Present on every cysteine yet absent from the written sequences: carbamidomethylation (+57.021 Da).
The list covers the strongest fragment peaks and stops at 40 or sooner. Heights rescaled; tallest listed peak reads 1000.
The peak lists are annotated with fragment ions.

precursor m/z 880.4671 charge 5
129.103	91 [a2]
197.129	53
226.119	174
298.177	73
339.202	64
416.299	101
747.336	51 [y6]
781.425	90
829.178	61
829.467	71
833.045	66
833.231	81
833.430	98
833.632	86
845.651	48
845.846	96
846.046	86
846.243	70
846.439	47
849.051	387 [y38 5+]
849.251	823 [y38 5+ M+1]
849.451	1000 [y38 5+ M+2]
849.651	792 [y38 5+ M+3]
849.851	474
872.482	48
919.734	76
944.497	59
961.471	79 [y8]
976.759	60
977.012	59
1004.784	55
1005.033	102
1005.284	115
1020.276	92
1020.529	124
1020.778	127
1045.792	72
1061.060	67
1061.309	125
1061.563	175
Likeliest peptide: GVPQIEVTFEIDVNGILRVTAEDKGTGNKNKITITNDQNR with an M+1 precursor
P(correct): 35%
Other contenders: GVPQIEVTFEIDVN[Deamidated]GILRVTAEDKGTGNKNKITITNDQNR (15%)
A deamidated peptide is hard to tell from a heavier isotope of the unmodified one.
Measured neutral mass: 4397.299 Da (M+1 peak)

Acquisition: Origin (species): Homo sapiens. The protease used was trypsin. How were the ions fragmented? By HCD.